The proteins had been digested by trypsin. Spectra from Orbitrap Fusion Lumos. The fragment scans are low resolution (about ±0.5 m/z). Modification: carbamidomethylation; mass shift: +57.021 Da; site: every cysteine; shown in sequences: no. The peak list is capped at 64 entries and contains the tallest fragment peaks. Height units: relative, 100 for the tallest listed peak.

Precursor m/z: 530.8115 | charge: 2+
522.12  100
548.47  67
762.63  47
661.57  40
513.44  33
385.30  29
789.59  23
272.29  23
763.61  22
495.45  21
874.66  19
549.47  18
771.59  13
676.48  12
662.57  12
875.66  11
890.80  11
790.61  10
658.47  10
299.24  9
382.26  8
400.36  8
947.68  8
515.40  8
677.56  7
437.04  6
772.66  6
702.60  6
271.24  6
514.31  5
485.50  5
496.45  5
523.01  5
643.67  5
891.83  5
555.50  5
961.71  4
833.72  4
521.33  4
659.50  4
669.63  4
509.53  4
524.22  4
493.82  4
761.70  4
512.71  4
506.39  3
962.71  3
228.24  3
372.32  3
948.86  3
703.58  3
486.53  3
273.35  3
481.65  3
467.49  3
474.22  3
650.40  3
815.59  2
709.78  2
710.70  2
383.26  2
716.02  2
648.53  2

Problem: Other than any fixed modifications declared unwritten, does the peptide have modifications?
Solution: No modifications to list.

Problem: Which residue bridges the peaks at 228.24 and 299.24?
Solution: With a residue mass of 71.04, alanine (A) matches the gap of 71.00.

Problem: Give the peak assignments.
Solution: 272.29 y2, 385.30 y3, 548.47 y4, 661.57 y5, 762.63 y6, 833.72 y7, 890.80 y8, 947.68 y9, 228.24 b3, 299.24 b4, 400.36 b5, 513.44 b6, 676.48 b7, 789.59 b8, 815.59 y7-H2O, 495.45 b6-H2O, 658.47 b7-H2O, 771.59 b8-H2O, 271.24 a4, 372.32 a5, 648.53 a7, 522.12 precursor-H2O^2+, 496.45 b6-H2O isotope, 514.31 b6 isotope, 549.47 y4 isotope, 659.50 b7-H2O isotope, 662.57 y5 isotope, 677.56 b7 isotope, 763.61 y6 isotope, 772.66 b8-H2O isotope, 790.61 b8 isotope, 891.83 y8 isotope, 948.86 y9 isotope

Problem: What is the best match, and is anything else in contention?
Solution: LGGATLYIPR
Posterior probability: 99%

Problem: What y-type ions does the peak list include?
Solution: y2, y3, y4, y5, y6, y7, y8 and y9.

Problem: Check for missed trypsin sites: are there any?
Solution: None present.

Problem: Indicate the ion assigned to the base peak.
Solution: The peak at m/z 522.12 is assigned to precursor-H2O^2+, which represents the whole peptide after loss of water.

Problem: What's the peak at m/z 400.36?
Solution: Ion b5 is the peak at m/z 400.36: the first 5 residues (LGGAT), charge 1+.